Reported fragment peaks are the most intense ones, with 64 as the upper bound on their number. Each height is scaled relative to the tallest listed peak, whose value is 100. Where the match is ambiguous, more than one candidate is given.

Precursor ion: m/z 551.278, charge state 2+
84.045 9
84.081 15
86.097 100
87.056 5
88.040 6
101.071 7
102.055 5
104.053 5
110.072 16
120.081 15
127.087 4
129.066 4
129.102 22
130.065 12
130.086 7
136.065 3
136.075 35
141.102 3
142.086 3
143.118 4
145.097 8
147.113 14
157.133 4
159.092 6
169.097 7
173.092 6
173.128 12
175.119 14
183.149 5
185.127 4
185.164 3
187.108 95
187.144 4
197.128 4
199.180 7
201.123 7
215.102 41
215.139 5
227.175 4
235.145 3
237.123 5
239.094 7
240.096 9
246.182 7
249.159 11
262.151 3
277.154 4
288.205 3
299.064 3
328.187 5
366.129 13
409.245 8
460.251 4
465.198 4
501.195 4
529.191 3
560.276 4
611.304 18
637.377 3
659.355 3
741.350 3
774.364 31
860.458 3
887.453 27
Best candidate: DVLYSDYVK, almost certain, 99%
Modifications: none; Elemental formula: C51H76N10O17; Explained intensity: 66%; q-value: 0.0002; Measured neutral mass: 1100.541 Da
Peaks accounted for:
K-NH3 immonium: 84.081
L/I immonium: 86.097
a_1: 88.040
y_1-H2O: 129.102
y_1-NH3: 130.086
Y immonium: 136.075
y_1: 147.113
a_2: 187.108
b_2: 215.102
y_2: 246.182
int(LY-CO): 249.159
int(LY): 277.154
b_3: 328.187
int(YSD): 366.129
y_3: 409.245
int(SDYV): 465.198
int(YSDY): 529.191
b_5-H2O: 560.276
y_5: 611.304
y_6: 774.364
y_7: 887.453

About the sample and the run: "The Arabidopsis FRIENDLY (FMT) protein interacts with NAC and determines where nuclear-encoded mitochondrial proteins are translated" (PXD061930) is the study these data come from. The sample comes from Arabidopsis thaliana. The study asks which proteins are near the Arabidopsis FRIENDLY (FMT) protein during translation, using TurboID proximity labelling. Seedlings expressing Turbo-FMT or the Turbo-YFP control were labelled with biotin, with or without prior cycloheximide to block translation. Biotinylated proteins were purified and identified by LC-MS/MS. Sample conditions: material: seedlings; time: 8 days growth, 6 h biotin labelling; medium: liquid medium; extract: streptavidin-purified biotinylated proteins, on-bead trypsin digest. Cleavage enzyme: trypsin. The instrument in this experiment was Q Exactive Plus.